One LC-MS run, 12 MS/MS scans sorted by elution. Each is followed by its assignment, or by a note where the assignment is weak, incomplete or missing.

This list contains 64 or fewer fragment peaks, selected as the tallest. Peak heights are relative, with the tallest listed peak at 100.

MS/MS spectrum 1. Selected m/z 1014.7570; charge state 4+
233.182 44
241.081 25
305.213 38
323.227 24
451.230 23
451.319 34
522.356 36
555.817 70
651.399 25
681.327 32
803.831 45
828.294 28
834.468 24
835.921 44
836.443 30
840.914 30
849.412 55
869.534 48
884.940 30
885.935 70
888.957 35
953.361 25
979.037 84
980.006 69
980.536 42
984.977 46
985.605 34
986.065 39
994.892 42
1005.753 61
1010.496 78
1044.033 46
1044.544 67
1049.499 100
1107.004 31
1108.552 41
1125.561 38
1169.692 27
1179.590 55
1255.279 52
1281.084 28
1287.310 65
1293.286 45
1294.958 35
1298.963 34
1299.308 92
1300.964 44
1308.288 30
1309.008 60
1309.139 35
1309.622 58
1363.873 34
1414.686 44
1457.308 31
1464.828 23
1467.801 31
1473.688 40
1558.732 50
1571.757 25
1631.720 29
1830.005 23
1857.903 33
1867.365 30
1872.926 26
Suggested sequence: [+304.2071]-DK[+304.2071]EEAEEEEAAEEEEAAK[+304.2071]EESEEAK[+304.2071] via the M+1 peak
P(correct): 90%
PTMs: a TMTpro tag on the N-terminus, a TMTpro tag on K2, a TMTpro tag on K18 and a TMTpro tag on K25
From protein: Neurofilament light polypeptide (NEFL, P07196)
Location: 482-506
Precursor neutral mass: 4054.999 Da (M+1 peak)
Residues whose order the peaks leave open: D1-E4, A5-E9, E14-K18, E19-E22
Peaks accounted for: 305.213 cleaved tag | 451.319 y1 | 522.356 y2 | 555.817 b4^2+ | 651.399 y3 | 840.914 b9-NH3^2+ | 849.412 b9^2+ | 884.940 b10^2+ | 984.977 b12^2+ | 1044.033 y13^2+ | 1049.499 b13^2+ | 1108.552 y14^2+ | 1125.561 y7 | 1179.590 y16^2+

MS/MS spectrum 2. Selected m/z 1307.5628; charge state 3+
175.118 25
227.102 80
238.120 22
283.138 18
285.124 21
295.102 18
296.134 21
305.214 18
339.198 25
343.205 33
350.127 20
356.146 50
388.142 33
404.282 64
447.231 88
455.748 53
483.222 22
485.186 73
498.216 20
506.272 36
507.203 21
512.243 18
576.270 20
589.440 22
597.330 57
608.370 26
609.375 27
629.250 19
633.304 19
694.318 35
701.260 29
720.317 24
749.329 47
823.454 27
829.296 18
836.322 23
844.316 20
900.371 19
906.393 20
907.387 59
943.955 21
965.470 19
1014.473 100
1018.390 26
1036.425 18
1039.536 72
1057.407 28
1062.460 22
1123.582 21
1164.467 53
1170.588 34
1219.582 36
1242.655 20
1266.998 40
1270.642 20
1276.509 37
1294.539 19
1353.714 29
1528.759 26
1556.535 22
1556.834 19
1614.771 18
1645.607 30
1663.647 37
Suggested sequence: [+304.2071]-VGFSQSEMVTGEGSPSPEEEEEEEEEGSGEGASGR via the M+1 peak
P(correct): 90%
PTMs: a TMTpro tag on the N-terminus
From protein: Periaxin (PRX, Q9BXM0)
Location: 1336-1370
Precursor neutral mass: 3919.667 Da (M+1 peak)
Residues whose order the peaks leave open: G2-F3, S4-Q5, S6-E7, V9-S16, P17-E23, E26-G27, G31-G34
Peaks accounted for: 175.118 y1 | 305.214 cleaved tag | 356.146 internal PEE | 404.282 b1 | 447.231 y5 | 485.186 internal PEEE | 576.270 y6 | 608.370 b3 | 609.375 b3 M+1 | 633.304 y7 | 720.317 y8 | 823.454 b5 | 906.393 y10 | 1018.390 y19^2+ | 1039.536 b7 | 1164.467 y12 | 1170.588 b8 | 1266.998 y25-NH3^2+ | 1276.509 y13-NH3 | 1663.647 y16-NH3

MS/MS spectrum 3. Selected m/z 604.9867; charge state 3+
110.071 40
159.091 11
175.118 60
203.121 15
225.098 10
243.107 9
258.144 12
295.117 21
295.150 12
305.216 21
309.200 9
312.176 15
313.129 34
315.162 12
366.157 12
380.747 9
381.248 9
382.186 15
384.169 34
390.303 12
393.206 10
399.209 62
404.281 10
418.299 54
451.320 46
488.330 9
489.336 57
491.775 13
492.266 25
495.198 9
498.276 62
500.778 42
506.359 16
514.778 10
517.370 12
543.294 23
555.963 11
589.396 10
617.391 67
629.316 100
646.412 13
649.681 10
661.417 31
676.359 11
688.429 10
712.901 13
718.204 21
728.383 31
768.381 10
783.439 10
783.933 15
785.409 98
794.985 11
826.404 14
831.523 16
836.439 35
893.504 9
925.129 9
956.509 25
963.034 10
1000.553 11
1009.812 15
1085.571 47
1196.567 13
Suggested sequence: [+304.2071]-LAQAN[-17.0265]GWGVMVSHR
P(correct): 70%
Precursor neutral mass: 1811.938 Da
Peaks accounted for: 110.071 Imm-H | 159.091 Imm-W | 175.118 y1 | 225.098 internal SH | 295.150 y2-NH3 | 312.176 y2 | 315.162 y5^2+ | 382.186 y3-NH3 | 390.303 a1 | 393.206 y7^2+ | 399.209 y3 | 418.299 b1 | 489.336 b2 | 498.276 y4 | 589.396 a3 | 617.391 b3 | 629.316 y5 | 688.429 b4 | 728.383 y6 | 768.381 y7-NH3 | 785.409 y7 | 1085.571 b8 | 1196.567 y11

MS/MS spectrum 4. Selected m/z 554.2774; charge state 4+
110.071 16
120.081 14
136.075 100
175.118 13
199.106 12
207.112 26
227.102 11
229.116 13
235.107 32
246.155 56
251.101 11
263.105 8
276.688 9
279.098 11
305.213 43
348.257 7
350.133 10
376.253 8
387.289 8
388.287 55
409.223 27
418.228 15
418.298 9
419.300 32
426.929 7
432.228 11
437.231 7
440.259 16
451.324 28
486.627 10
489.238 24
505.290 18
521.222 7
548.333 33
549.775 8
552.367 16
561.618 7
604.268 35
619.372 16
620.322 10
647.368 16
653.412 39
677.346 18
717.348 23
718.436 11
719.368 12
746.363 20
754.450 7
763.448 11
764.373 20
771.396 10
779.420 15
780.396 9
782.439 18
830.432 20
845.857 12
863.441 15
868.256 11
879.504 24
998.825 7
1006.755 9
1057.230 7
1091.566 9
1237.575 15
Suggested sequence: [+304.2071]-AEDGSVIDYELIDQDAR via the M+1 peak
P(correct): 99%
PTMs: a TMTpro tag on the N-terminus
From protein: Annexin A2 (ANXA2, P07355)
Location: 180-196
Precursor neutral mass: 2213.080 Da (M+1 peak)
Residues whose order the peaks leave open: Y9-E10, Q14-D15
Peaks accounted for: 136.075 Imm-Y | 175.118 y1 | 246.155 y2 | 305.213 cleaved tag | 348.257 a1 | 376.253 b1 | 489.238 y4 | 505.290 b2 | 521.222 internal IDYE | 549.775 parent-NH3^4+ | 604.268 y5 | 620.322 b3 | 677.346 b4 | 717.348 y6 | 746.363 b5-H2O | 764.373 b5 | 830.432 y7 | 863.441 b6 | 1091.566 b8 | 1237.575 y10

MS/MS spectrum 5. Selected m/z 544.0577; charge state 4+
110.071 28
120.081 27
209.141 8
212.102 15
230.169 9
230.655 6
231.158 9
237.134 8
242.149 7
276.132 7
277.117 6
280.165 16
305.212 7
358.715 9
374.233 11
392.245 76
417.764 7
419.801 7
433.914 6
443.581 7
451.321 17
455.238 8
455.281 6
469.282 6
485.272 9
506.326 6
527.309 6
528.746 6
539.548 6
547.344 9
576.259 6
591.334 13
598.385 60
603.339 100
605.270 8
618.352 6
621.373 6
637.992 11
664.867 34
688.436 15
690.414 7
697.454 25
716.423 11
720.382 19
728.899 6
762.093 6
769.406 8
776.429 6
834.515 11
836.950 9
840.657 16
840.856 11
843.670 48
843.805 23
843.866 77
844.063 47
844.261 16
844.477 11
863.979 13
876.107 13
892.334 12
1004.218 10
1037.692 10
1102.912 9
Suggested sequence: [+304.2071]-SPNIQFEAFHVFK[+304.2071] via the M+1 peak
P(correct): 99%
PTMs: a TMTpro tag on the N-terminus and a TMTpro tag on K13
From protein: Calcium-binding protein 39-like (CAB39L, Q9H9S4)
Location: 266-278
Precursor neutral mass: 2172.202 Da (M+1 peak)
Residues whose order the peaks leave open: P2-N3, E7-F9
Peaks accounted for: 110.071 Imm-H | 120.081 Imm-F | 209.141 internal HV-CO | 212.102 internal PN | 237.134 internal HV | 242.149 internal IQ | 276.132 internal QF | 277.117 internal FE | 305.212 cleaved tag | 392.245 b1 | 417.764 y4^2+ | 443.581 y8^3+ | 451.321 y1 | 455.238 internal AFHV | 539.548 parent-NH3^4+ | 591.334 y7^2+ | 598.385 y2 | 603.339 b3 | 664.867 y8^2+ | 697.454 y3 | 716.423 b4 | 720.382 y9-NH3^2+ | 728.899 y9^2+ | 776.429 y10-H2O^2+ | 834.515 y4 | 844.477 b5

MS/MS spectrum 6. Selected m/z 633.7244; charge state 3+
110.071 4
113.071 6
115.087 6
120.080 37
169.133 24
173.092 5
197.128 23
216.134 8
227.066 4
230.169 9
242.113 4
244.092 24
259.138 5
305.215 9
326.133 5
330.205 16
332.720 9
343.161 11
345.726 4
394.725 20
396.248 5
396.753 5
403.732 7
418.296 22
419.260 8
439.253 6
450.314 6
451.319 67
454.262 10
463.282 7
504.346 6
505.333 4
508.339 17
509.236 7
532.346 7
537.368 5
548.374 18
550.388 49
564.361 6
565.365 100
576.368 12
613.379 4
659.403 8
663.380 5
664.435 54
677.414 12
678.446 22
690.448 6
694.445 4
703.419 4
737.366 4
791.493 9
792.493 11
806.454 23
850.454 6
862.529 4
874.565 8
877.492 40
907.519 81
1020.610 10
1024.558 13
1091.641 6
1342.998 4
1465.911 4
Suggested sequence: [+304.2071]-LFVQDLATRVK[+304.2071] via the M+1 peak
P(correct): 90%
PTMs: a TMTpro tag on the N-terminus and a TMTpro tag on K11
From protein: Kinesin-1 heavy chain (KIF5B, P33176)
Location: 802-812
Precursor neutral mass: 1898.151 Da (M+1 peak)
Residues whose order the peaks leave open: T8-R9
Peaks accounted for: 120.080 Imm-F | 173.092 internal AT | 244.092 internal QD | 305.215 cleaved tag | 343.161 internal VQD | 418.296 b1 | 451.319 y1 | 537.368 a2 | 550.388 y2 | 565.365 b2 | 664.435 b3 | 792.493 b4 | 907.519 b5 | 1020.610 b6 | 1091.641 b7

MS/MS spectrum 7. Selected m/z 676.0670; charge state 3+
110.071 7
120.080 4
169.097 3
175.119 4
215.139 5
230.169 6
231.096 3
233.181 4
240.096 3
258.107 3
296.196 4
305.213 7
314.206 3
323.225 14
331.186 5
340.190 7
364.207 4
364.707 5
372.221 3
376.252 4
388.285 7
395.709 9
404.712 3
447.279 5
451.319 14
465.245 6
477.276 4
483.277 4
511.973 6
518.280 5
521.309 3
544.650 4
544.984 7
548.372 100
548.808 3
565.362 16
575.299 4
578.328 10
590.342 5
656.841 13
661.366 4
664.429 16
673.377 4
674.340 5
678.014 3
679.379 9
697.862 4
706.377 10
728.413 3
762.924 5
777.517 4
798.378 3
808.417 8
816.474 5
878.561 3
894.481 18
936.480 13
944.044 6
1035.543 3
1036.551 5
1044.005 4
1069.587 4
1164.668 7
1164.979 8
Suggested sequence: [+304.2071]-C[+57.0215]ITEQVLTLVNK[+304.2071]
P(correct): 99%
PTMs: a TMTpro tag on the N-terminus, carbamidomethylation on C1 and a TMTpro tag on K12
From protein: Dolichyl-diphosphooligosaccharide--protein glycosyltransferase subunit 1 (RPN1, P04843)
Location: 477-488
Precursor neutral mass: 2025.179 Da
Residues whose order the peaks leave open: none
Peaks accounted for: 296.196 internal VLT-H2O | 305.213 cleaved tag | 314.206 internal VLT | 451.319 y1 | 465.245 b1 | 565.362 y2 | 578.328 b2 | 661.366 b3-H2O | 664.429 y3 | 679.379 b3 | 777.517 y4 | 808.417 b4 | 878.561 y5 | 936.480 b5 | 1035.543 b6

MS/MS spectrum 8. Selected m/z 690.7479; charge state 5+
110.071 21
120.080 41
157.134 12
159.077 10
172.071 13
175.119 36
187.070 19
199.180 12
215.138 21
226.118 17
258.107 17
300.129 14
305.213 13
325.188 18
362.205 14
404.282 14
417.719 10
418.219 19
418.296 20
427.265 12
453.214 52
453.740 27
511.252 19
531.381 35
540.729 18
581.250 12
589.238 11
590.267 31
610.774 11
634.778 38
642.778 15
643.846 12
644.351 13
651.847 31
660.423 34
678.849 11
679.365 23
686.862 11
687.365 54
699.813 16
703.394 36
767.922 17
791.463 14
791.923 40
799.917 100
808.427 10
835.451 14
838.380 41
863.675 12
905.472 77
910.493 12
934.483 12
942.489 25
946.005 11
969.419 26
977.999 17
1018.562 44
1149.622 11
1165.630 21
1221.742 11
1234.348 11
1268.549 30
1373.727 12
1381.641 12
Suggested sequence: [+304.2071]-LLEMNLM[+15.9949]HAPQVADAILGNQMFTHYDR via the M+1 peak
P(correct): 90%
Alternatives: [+304.2071]-LLEM[+15.9949]NLMHAPQVADAILGNQMFTHYDR via the M+1 peak, probability 10%
The fragments leave the site open.
PTMs: a TMTpro tag on the N-terminus and oxidation on M7
From protein: Clathrin heavy chain 1 (CLTC, Q00610)
Location: 584-610
Precursor neutral mass: 3448.703 Da (M+1 peak)
Residues whose order the peaks leave open: N5-M7, P10-Q11, V12-D14, G18-Q20, F22-T23, Y25-D26
Peaks accounted for, taking the likeliest candidate: 110.071 Imm-H | 120.080 Imm-F | 159.077 internal AD-CO | 172.071 internal GN | 175.119 y1 | 187.070 internal AD | 226.118 internal PQ | 258.107 internal ADA | 300.129 internal GNQ | 305.213 cleaved tag | 325.188 internal PQV | 418.296 b1 | 453.214 y3 | 511.252 internal PQVAD | 531.381 b2 | 540.729 y8-NH3^2+ | 590.267 y4 | 634.778 y10^2+ | 651.847 b8^2+ | 660.423 b3 | 678.849 b9-NH3^2+ | 687.365 b9^2+ | 791.463 b4 | 799.917 b11^2+ | 838.380 y6 | 942.489 b14^2+ | 969.419 y7 | 977.999 b15^2+ | 1165.630 b7 | 1268.549 y10 | 1373.727 b9 | 1381.641 y11

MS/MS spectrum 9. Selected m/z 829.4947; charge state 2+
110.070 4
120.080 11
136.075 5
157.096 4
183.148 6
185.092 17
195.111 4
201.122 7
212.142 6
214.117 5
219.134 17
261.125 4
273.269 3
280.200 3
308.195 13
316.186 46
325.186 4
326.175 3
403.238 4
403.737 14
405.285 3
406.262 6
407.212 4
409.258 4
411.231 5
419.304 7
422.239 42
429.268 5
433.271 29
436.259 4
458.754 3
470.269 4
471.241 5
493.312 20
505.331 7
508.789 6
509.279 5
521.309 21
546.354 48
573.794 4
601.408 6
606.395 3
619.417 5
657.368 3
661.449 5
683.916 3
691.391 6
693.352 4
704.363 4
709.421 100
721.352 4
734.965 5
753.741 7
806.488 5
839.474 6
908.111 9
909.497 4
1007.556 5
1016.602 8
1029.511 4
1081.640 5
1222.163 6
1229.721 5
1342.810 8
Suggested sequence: [+304.2071]-QIYPPINVLPSL
P(correct): 99%
PTMs: a TMTpro tag on the N-terminus
Precursor neutral mass: 1656.975 Da
Residues whose order the peaks leave open: P5-I6, N7-V8, S11-L12
Peaks accounted for: 136.075 Imm-Y | 157.096 internal PS-CO | 185.092 internal PS | 195.111 internal PP | 201.122 y2-H2O | 214.117 internal NV | 219.134 y2 | 261.125 internal YP | 308.195 internal PPI | 316.186 y3 | 325.186 internal PIN | 405.285 a1 | 422.239 internal PPIN | 429.268 y4 | 433.271 b1 | 521.309 internal PPINV | 546.354 b2 | 709.421 b3 | 806.488 b4 | 1016.602 b6 | 1229.721 b8 | 1342.810 b9

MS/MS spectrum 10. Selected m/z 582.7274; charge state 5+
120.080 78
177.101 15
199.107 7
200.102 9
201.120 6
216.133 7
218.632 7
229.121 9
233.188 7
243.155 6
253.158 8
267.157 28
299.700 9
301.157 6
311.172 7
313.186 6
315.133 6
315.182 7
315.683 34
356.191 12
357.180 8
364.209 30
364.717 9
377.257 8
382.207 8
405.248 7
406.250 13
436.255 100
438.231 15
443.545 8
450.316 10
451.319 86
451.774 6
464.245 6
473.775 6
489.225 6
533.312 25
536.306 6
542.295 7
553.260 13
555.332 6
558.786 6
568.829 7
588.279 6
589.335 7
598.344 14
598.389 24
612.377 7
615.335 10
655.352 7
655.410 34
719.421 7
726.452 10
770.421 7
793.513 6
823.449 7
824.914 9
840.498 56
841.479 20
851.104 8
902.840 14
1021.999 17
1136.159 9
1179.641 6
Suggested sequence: [+304.2071]-MPPPLPTRVDFSLAGALN[+0.9840]AGFK[+304.2071] via the M+1 peak
P(correct): 80%
Precursor neutral mass: 2908.601 Da (M+1 peak)
Peaks accounted for: 120.080 Imm-F | 199.107 internal PT | 200.102 internal AGA | 229.121 internal LN[+0.9840] | 299.700 y2^2+ | 313.186 internal LAGA | 357.180 internal GALN[+0.9840] | 405.248 internal PPPL | 436.255 b1 | 451.319 y1 | 533.312 b2 | 589.335 b8-NH3^2+ | 598.389 y2 | 655.410 y3 | 726.452 y4 | 840.498 b5 | 841.479 y5 | 1179.641 y20-H2O^2+

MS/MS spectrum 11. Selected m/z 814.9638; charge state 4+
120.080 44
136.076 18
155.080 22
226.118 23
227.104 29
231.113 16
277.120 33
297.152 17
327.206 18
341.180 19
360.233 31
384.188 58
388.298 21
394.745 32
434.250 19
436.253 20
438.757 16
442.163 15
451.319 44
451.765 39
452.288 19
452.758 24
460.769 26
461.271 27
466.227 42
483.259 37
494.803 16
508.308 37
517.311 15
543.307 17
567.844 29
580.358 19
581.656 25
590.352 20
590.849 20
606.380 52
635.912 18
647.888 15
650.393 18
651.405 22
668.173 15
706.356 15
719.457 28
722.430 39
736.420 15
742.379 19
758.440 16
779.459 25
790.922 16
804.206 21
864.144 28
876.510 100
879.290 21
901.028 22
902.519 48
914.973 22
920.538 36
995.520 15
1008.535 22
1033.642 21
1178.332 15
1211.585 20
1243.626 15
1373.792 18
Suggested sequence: [+304.2071]-STLINSLFLTDLYPERVIPGAAEK[+304.2071] via the M+1 peak
P(correct): 90%
PTMs: a TMTpro tag on the N-terminus and a TMTpro tag on K24
From protein: Septin-2 (SEPTIN2, Q15019)
Location: 51-74
Precursor neutral mass: 3255.826 Da (M+1 peak)
Residues whose order the peaks leave open: S1-L3, N5-S6, F8-P14, E15-I18
Peaks accounted for: 120.080 Imm-F | 136.076 Imm-Y | 226.118 internal PGA | 438.757 y6^2+ | 451.319 y1 | 580.358 y2 | 606.380 b3 | 651.405 y3 | 719.457 b4 | 722.430 y4 | 779.459 y5 | 876.510 y6 | 902.519 b6-H2O | 920.538 b6 | 1033.642 b7 | 1373.792 y10

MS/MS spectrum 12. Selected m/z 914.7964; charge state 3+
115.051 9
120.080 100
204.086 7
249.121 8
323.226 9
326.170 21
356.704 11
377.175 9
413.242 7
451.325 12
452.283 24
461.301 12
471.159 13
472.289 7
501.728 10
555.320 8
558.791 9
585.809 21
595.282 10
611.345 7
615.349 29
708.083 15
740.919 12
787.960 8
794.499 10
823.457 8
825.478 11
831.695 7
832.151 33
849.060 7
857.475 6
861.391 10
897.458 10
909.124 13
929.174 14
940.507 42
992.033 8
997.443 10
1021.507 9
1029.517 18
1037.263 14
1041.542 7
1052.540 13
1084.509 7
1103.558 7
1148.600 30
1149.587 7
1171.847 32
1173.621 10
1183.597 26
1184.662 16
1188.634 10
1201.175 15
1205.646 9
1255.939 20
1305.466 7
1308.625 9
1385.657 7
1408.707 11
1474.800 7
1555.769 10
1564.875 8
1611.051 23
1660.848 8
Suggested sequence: [+304.2071]-FYPLDFTFVC[+57.0215]PTEIIAFSDR
P(correct): 90%
PTMs: a TMTpro tag on the N-terminus and carbamidomethylation on C10
From protein: Peroxiredoxin-1 (PRDX1, Q06830)
Location: 43-62
Precursor neutral mass: 2741.367 Da
Residues whose order the peaks leave open: P3-L4, F6-T7, F8-V9, P11-I15, A16-F17, S18-R20
Peaks accounted for: 120.080 Imm-F | 326.170 internal PLD | 377.175 y3 | 452.283 b1 | 595.282 y5 | 615.349 b2 | 825.478 b4 | 909.124 parent-NH3^3+ | 940.507 b5 | 1148.600 y10 | 1188.634 b7 | 1308.625 y11

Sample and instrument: The biological source of the sample is Homo sapiens. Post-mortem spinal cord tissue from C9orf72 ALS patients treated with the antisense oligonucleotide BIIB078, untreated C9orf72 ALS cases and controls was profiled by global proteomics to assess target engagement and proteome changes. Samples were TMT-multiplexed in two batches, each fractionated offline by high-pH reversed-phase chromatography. Sample details: run type: fraction series; material: spinal cord tissue; extract: high-pH reversed-phase peptide fraction; fraction: 23. Digest: trypsin. Data were collected with HCD fragmentation on Orbitrap Astral.